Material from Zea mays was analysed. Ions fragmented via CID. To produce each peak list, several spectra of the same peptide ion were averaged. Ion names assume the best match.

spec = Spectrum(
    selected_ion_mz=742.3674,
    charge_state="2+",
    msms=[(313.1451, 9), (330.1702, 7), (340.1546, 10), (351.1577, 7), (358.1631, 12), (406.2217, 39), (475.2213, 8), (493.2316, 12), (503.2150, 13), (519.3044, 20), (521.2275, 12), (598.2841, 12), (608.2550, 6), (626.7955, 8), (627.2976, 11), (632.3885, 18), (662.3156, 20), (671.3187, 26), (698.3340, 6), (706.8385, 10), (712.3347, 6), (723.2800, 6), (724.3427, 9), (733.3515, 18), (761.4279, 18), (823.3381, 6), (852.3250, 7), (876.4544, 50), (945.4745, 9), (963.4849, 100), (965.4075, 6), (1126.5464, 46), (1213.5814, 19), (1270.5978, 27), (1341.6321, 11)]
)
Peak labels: y4 at 406.2217 | y5 at 519.3044 | y6 at 632.3885 | y7 at 761.4279 | y8 at 876.4544 | y9 at 963.4849 | y10 at 1126.5464 | y11 at 1213.5814 | y12 at 1270.5978 | y13 at 1341.6321 | y13++ at 671.3187 | y14++ at 706.8385 | b5 at 358.1631 | b6 at 521.2275 | b7 at 608.2550 | b8 at 723.2800 | b9 at 852.3250 | b10 at 965.4075 | y9-H2O at 945.4745 | y11-H2O++ at 598.2841 | y12-H2O++ at 626.7955 | y13-H2O++ at 662.3156 | b5-H2O at 340.1546 | b6-H2O at 503.2150 | a5 at 330.1702 | a6 at 493.2316 | p-H2O++ at 733.3515 | y12-H2O++ M+1 at 627.2976
Putative peptide: AAAGSYSDELISTAK
How sure: near certain
Modified residues: none | Formula: C63H102N16O25 | Monoisotopic mass: 1482.7202 Da | Share of listed intensity explained: 92% | Bond coverage: 11 of 14